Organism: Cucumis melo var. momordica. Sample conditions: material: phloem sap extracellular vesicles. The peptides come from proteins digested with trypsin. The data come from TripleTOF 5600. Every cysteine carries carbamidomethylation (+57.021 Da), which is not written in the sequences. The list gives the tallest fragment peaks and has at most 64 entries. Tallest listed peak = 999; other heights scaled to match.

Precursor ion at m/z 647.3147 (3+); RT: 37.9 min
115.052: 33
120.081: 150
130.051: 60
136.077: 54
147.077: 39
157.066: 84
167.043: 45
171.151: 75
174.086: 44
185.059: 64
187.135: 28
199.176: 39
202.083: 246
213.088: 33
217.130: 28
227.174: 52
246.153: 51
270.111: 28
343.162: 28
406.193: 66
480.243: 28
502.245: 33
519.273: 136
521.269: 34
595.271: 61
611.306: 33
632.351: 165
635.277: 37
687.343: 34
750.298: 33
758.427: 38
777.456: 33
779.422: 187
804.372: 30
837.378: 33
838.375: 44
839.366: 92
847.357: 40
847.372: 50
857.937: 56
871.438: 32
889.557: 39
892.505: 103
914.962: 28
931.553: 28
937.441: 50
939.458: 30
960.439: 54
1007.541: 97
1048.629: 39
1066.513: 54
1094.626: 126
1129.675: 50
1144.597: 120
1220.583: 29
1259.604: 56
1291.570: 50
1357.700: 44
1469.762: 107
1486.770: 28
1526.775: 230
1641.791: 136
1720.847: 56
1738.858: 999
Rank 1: SNPDGPLDHDLFLLCAR
P(correct): 99%
Mods: only the fixed ones
Calculated monoisotopic mass: 1938.9258 Da
Mass error: -1.8 ppm
Explained intensity: 66%
Bond coverage: 13 of 16
Measured neutral mass: 1938.922 Da
Residues whose order the peaks leave open: S1-N2, P6-L7, A16-R17
Fragment ions: {"immonium F": 120.081, "a2": 174.086, "b2": 202.083, "int PD": 213.088, "int LL": 227.174, "y2": 246.153, "int PDG": 270.111, "y3": 406.193, "int PDGPL": 480.243, "y4-NH3": 502.245, "y4": 519.273, "int PDGPLD": 595.271, "y5": 632.351, "y6": 779.422, "b15-NH3 2+": 839.366, "y7": 892.505, "y8": 1007.541, "y9": 1144.597, "y10": 1259.604, "b12-NH3": 1291.570, "y12": 1469.762, "y13": 1526.775, "y14": 1641.791, "y15-H2O": 1720.847, "y15": 1738.858}